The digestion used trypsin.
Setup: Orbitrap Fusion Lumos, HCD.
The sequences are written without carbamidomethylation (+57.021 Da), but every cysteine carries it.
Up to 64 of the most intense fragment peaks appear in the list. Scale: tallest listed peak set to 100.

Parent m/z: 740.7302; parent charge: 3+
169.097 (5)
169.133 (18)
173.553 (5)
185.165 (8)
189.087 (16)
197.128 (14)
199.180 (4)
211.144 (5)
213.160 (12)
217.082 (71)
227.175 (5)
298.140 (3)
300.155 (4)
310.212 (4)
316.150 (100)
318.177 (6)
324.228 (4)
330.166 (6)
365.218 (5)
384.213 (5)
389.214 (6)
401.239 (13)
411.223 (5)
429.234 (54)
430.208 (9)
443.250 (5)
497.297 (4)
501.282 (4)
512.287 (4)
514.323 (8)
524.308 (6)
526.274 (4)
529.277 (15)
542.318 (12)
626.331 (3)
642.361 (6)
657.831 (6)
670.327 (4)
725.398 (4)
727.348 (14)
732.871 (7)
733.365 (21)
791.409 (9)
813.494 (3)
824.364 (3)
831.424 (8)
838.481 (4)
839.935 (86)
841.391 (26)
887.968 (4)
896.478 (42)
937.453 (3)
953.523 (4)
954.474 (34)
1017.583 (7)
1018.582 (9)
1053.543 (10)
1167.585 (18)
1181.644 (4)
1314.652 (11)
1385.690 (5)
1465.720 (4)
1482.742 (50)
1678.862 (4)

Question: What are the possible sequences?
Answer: SDLILPVPAFNVINGGSHAGNK [0.99]

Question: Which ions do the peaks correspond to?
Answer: 169.10 int. PA, 169.13 int. PV-28, 185.17 int. VI-28, 197.13 int. PV, 199.18 int. LI-28, 211.14 int. LP, 213.16 int. VI, 227.18 int. LI, 298.14 b3-18, 310.21 int. LPV, 316.15 b3, 318.18 y3, 324.23 int. ILP, 365.22 int. PVPA, 389.21 y4, 401.24 a4, 411.22 b4-18, 429.23 b4, 430.21 int. PAFN, 512.29 int. PVPAF, 514.32 a5, 524.31 b5-18, 526.27 y5, 529.28 int. PAFNV, 542.32 b5, 626.33 int. PVPAFN, 642.36 int. PAFNVI, 657.83 y13^2+, 670.33 y7, 727.35 y8, 732.87 y15-18^2+, 733.37 y15-17^2+, 791.41 y16^2+, 824.36 y9-17, 831.42 y17-17^2+, 839.94 y17^2+, 841.39 y9, 887.97 y18-17^2+, 896.48 y18^2+, 937.45 y10-17, 954.47 y10, 1053.54 y11, 1167.59 y12, 1314.65 y13, 1385.69 y14, 1465.72 y15-17, 1482.74 y15, 1678.86 y17